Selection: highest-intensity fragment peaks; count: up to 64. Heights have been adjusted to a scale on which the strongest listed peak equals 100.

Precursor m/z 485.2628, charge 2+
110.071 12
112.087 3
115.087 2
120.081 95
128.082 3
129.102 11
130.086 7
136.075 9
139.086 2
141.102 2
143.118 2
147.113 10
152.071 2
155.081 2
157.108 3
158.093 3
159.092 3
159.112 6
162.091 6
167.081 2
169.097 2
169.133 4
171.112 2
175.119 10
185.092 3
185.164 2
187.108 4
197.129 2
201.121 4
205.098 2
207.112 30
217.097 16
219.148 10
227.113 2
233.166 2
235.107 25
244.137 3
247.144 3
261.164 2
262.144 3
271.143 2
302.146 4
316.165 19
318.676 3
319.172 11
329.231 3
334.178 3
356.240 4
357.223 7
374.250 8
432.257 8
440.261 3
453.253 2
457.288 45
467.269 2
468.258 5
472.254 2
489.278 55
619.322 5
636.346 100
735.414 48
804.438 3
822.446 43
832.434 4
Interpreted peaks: y1 +R 175.119; y3 +GS 319.172; y4 +L 432.257; y5 +G 489.278; y6 +F 636.346; y6++ 318.676; y7 +V 735.414; y8 +S 822.446; b2 +FS 235.107; b3 +V 334.178; y1-H2O 157.108; y1-NH3 158.093; y2-H2O 244.137; y3-NH3 302.146; y5-NH3 472.254; y6-NH3 619.322; y8-H2O 804.438; b2-H2O 217.097; b3-H2O 316.165; a2 207.112; int(GL-CO) 143.118; int(SV-CO) 159.112; int(SV-H2O) 169.097; int(GL) 171.112; int(SV) 187.108; int(FG) 205.098; int(VF-CO) 219.148; int(VF) 247.144; imm(R-NH3) 112.087; imm(F) 120.081
Best match: FSVFGLGSR
Assignment confidence: very strong
Formula: C45H68N12O12; Calculated mass: 968.5080 Da; Precursor error: +3.2 ppm; Intensity explained: 74%; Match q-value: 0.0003

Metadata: Organisms in this study: Homo sapiens and Mus musculus. Sample conditions: strain: C57BL/6; material: cerebellum; genotype: Sacs knockout; extract: whole tissue lysate (8 M urea); method: Orbitrap Exploris 480. Digest: trypsin. Precursor fragmentation: HCD.